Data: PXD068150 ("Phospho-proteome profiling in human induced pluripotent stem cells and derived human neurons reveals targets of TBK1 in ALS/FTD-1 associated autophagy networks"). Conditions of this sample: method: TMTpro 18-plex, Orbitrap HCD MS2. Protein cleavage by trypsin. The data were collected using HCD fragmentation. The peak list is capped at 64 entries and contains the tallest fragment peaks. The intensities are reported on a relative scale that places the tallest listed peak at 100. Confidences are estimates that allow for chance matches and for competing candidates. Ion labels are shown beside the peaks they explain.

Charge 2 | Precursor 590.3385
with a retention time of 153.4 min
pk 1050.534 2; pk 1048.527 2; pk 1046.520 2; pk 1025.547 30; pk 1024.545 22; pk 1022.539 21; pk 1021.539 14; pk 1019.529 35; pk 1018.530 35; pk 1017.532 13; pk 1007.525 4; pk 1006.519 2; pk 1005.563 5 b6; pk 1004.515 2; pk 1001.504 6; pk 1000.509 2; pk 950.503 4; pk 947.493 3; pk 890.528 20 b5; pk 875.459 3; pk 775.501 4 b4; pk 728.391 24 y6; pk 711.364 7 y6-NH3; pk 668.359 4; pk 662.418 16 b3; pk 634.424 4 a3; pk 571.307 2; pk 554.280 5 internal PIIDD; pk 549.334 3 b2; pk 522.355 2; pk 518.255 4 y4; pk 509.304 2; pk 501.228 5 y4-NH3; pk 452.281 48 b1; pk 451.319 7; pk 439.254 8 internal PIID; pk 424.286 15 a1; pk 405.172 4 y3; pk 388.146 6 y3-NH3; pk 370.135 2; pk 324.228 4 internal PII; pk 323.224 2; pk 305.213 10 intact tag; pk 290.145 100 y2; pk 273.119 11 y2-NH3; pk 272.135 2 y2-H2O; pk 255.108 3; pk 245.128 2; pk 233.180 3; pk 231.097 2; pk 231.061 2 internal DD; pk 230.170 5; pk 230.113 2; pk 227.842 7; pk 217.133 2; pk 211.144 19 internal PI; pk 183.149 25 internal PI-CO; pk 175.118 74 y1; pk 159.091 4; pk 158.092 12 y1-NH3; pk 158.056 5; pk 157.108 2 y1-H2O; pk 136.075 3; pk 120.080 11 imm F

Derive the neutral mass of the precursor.
By the relation M = (m/z − 1.00728) × 2, M is 1178.662 Da.

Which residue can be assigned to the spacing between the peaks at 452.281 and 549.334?
Gap 97.053: proline (P), residue mass 97.053.

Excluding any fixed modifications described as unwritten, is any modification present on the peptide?
Yes, the peptide has a TMTpro tag on the N-terminus.

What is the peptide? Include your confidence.
(+304.21)-FPIIDDR
ID confidence: very strong, 99%

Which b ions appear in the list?
b1, b2, b3, b4, b5 and b6.